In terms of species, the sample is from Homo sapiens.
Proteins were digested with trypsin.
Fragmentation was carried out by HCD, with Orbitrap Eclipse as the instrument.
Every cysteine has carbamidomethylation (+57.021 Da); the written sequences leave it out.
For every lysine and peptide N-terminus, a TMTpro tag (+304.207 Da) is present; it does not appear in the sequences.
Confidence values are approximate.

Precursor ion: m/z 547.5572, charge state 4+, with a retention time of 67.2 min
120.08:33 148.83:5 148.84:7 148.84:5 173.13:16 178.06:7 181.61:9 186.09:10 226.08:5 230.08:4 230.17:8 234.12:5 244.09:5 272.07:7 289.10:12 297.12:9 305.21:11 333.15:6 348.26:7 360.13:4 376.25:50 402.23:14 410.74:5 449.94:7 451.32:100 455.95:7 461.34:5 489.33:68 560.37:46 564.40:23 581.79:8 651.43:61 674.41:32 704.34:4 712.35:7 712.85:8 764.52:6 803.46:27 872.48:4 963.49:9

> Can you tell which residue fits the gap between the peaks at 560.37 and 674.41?
Gap 114.04: asparagine (N), residue mass 114.04.

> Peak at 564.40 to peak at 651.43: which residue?
Between the peaks lies a gap of 87.03, matching serine (S), for which the residue mass is 87.03.

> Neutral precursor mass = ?
The neutral mass is 2186.200 Da, from (m/z − 1.00728) × 4.

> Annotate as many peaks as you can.
  120.08 immonium F
  186.09 internal AN
  226.08 internal NE-18
  244.09 internal NE
  289.10 internal CQ
  305.21 tag ion
  333.15 internal ANF
  348.26 a1
  360.13 internal CQA
  376.25 b1
  451.32 y1
  461.34 a2
  489.33 b2
  560.37 b3
  564.40 y2
  651.43 y3
  674.41 b4
  764.52 y4
  803.46 b5
  963.49 b6

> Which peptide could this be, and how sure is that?
AIANECQANFISIK
Confidence: 99%
Not ruled out: -

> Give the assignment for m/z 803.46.
Ion: b5. m/z: 803.46. Corresponds to the first 5 residues (AIANE), charge 1+.